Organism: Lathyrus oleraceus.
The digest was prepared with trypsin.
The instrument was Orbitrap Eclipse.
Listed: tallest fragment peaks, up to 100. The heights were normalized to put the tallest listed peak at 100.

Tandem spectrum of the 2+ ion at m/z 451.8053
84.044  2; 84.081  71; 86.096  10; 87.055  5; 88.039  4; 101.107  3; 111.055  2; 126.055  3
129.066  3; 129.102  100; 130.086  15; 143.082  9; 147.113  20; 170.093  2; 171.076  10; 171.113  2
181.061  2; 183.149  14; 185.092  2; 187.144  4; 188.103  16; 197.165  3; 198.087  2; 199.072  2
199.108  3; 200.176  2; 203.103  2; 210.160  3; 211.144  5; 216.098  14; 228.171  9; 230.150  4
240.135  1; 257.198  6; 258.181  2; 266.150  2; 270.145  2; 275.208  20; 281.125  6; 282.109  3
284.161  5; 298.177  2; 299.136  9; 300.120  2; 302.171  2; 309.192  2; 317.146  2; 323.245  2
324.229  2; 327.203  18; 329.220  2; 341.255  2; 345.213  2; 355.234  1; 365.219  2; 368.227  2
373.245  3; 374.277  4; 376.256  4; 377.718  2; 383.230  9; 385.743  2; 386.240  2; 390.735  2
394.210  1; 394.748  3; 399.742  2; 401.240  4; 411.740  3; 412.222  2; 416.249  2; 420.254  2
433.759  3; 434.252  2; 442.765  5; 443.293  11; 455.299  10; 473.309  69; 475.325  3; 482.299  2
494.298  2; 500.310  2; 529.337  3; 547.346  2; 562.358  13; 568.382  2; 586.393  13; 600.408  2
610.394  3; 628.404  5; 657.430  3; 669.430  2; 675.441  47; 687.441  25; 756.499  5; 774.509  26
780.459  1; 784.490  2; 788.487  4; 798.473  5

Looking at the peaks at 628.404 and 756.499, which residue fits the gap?
The separation is 128.095, consistent with lysine (K) at residue mass 128.095.

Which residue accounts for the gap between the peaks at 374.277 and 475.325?
Difference 101.048, in line with threonine (T) (residue mass 101.048).

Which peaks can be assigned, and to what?
ion	m/z
y1	147.113
y2	275.208
y3	374.277
y4	475.325
y5	562.358
y6	675.441
y7	774.509
b2	228.171
b3	341.255
b5	529.337
b6	628.404
b7	756.499
y1-H2O	129.102
y1-NH3	130.086
y2-H2O	257.198
y2-NH3	258.181
y6-H2O	657.430
y6-H2O++	329.220
b2-H2O	210.160
b2-NH3	211.144
b3-H2O	323.245
b3-NH3	324.229
b6-H2O	610.394
a1	101.107
a2	200.176
a6	600.408
parent-NH3++	443.293
internal LST-H2O	284.161
internal LST	302.171
internal VLST	401.240
internal STVK	416.249
immonium K-NH3	84.081
immonium L/I	86.096

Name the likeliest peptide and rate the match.
KVLSTVKK
Estimated confidence: 0.99
Apparently also in the isolation window: NTTIPTKK (2+), giving b2 216.098, b3 317.146, y3 376.256, y4 473.309, y5 586.393, y6 687.441, y7 788.487